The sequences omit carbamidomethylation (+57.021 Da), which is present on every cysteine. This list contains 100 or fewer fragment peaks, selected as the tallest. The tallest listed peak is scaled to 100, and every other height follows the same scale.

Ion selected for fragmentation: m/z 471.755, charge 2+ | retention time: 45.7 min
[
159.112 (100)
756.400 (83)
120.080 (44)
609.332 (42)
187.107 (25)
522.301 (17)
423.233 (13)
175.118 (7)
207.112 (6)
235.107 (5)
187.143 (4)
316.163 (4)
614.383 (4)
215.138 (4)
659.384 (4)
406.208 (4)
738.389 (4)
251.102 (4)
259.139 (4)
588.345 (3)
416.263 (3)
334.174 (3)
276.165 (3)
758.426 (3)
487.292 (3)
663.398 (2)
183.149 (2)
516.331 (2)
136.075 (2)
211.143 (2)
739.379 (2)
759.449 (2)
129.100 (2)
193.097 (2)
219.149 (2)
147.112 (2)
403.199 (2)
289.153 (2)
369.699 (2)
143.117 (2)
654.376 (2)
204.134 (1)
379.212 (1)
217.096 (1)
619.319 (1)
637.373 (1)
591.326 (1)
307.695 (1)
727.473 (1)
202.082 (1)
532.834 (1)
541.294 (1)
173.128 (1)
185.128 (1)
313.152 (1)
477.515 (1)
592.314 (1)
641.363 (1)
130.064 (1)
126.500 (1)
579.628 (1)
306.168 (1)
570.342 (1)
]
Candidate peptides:
1. SVFSVFTR	almost certain, 99%
Mods: none; Formula: C44H67N11O12; Bonds covered: 6 of 7; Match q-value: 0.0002; Protein: Hepatocyte growth factor-regulated tyrosine kinase substrate (hgrs-1, Q17796); Protein's organism: Caenorhabditis elegans; Measured neutral mass: 941.495 Da; Residues whose order the peaks leave open: S1-V2
Fragment matches: 159.112: a2 | 756.400: y6 | 120.080: Imm-F | 609.332: y5 | 187.107: b2 | 522.301: y4 | 423.233: y3 | 175.118: y1 | 207.112: FS-28 internal | 235.107: FS internal | 316.163: b3-18 | 406.208: y3-17 | 738.389: y6-18 | 259.139: y2-17 | 334.174: b3 | 276.165: y2 | 739.379: y6-17 | 403.199: b4-18 | 369.699: y6-18(2+) | 217.096: FS-18 internal | 591.326: y5-18

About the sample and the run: organism=Caenorhabditis elegans. enzyme=trypsin. The instrument in this experiment was Orbitrap Exploris 480; ions were fragmented by HCD.